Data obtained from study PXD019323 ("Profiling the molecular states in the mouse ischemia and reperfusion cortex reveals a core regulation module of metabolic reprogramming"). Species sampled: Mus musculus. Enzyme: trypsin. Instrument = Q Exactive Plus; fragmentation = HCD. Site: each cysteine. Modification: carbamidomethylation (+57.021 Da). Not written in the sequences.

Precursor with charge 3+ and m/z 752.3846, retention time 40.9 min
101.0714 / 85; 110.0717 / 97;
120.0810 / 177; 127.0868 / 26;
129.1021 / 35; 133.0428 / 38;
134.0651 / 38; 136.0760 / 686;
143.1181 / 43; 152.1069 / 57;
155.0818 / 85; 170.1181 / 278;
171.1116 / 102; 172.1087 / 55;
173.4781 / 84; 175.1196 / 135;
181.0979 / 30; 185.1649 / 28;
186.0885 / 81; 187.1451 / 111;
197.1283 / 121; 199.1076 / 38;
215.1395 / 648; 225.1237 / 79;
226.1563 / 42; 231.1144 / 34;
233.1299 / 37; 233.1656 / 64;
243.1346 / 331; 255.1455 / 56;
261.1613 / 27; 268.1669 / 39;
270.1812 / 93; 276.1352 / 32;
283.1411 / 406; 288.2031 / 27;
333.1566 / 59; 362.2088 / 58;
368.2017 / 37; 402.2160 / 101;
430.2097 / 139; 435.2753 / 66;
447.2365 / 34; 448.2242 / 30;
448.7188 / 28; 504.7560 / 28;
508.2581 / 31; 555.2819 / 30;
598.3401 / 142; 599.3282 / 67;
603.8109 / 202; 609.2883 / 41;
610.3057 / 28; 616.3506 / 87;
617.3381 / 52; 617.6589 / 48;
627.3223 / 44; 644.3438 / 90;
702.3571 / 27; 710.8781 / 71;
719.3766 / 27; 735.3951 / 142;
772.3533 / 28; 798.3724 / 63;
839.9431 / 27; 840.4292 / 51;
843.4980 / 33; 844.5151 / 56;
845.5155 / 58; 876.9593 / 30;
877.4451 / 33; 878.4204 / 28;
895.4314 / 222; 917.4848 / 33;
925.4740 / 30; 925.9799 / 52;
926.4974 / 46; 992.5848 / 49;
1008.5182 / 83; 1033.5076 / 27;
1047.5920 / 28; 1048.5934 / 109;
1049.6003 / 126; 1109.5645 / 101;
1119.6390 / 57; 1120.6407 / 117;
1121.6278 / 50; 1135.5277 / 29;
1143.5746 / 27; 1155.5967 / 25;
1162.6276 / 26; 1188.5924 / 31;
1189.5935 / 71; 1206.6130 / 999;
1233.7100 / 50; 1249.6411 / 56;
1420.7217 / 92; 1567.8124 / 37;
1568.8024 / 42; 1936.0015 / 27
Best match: ELYPGQFK(+86.04)PTICHYFIR, probability 0.90
PTMs: hydroxyisobutyrylation on K8
Formula: C107H155N25O27S
Calculated monoisotopic mass: 2254.1245 Da
Precursor error: +3.3 ppm
Bonds covered: 14 of 16
Protein match: NAD-dependent protein deacetylase sirtuin-2 (Sirt2, Q8VDQ8)
Position in protein: 137-153
Species: Mus musculus
Annotation: Imm-Q at 101.07, Imm-H at 110.07, Imm-F at 120.08, int PG-CO at 127.09, Imm-C(cam) at 133.04, Imm-Y at 136.08, int PG at 155.08, int PT-CO at 171.11, y1 at 175.12, int PT-H2O at 181.10, int GQ at 186.09, int PT at 199.11, a2 at 215.14, b2-H2O at 225.12, int FI-CO at 233.17, b2 at 243.13, int FI at 261.16, int QF at 276.14, int PGQ at 283.14, y2 at 288.20, int GQF at 333.16, int FK(+86.04) at 362.21, y5++ at 368.20, int PGQF at 430.21, y3 at 435.28, y6++ at 448.22, y7++ at 504.76, y8++ at 555.28, y4 at 598.34, y9++ at 603.81, int PGQFK(+86.04) at 644.34, y10-NH3++ at 702.36, y10++ at 710.88, y5 at 735.40, y13++ at 876.96, y6 at 895.43, y14++ at 925.47, y14++ isotope at 925.98, y7 at 1008.52, y8 at 1109.56, y9-H2O at 1188.59, y9-NH3 at 1189.59, y9 at 1206.61, y10 at 1420.72, y11 at 1567.81, y11 isotope at 1568.80